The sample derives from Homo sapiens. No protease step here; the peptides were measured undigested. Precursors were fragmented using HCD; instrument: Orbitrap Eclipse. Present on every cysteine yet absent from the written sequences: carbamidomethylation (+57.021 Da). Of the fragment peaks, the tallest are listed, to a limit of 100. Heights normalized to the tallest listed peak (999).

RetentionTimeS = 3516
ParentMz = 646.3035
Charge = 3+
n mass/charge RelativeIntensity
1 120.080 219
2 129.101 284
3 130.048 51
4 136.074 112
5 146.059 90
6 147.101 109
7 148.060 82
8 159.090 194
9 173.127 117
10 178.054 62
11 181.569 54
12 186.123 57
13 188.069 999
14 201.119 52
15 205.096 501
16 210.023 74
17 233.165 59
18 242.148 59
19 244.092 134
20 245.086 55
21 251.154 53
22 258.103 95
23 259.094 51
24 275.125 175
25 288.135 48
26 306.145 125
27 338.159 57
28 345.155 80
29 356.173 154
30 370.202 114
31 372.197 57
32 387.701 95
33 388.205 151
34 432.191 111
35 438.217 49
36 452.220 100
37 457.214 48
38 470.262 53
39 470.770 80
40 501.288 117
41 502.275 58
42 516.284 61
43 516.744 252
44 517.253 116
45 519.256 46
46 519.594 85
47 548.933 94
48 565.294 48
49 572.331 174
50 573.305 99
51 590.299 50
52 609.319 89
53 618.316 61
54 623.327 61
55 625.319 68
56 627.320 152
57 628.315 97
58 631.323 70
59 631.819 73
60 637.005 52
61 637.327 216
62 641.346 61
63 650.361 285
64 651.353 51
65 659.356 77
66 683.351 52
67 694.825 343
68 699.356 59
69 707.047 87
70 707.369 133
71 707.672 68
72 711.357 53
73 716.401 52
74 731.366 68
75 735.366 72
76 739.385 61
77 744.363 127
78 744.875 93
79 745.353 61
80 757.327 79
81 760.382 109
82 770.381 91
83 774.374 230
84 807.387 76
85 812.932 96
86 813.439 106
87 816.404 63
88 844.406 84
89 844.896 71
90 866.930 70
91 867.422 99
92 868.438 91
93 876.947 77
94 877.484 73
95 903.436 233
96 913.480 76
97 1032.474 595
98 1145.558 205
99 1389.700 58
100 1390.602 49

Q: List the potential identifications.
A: HHLLASDEEIQDVSGTW
Certainty: very strong

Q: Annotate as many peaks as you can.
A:
1032.474 b9
205.096 y1
694.825 b12^2
516.744 b9^2
903.436 b8
774.374 b7
1145.558 b10
159.090 immonium W
275.125 b2
572.331 b5
388.205 b3
744.363 b13^2
306.145 y2
501.288 b4
370.202 b3-H2O
432.191 y4-H2O
452.220 b8^2
628.315 b11-H2O^2
387.701 b7^2
345.155 y3-H2O
659.356 b6
807.387 b15-H2O^2
735.366 b13-H2O^2
641.346 b6-H2O
242.148 b4-H2O^2
251.154 b4^2
288.135 y2-H2O

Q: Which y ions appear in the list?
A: y1 and y2.

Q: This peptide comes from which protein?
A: Lipocalin-1 (LCN1, P31025), residues 19 to 35; number of other genes with the same peptide: 1.

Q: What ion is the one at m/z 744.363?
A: You are looking at b13^2 at m/z 744.363, which corresponds to the first 13 residues (HHLLASDEEIQDV), charge 2+.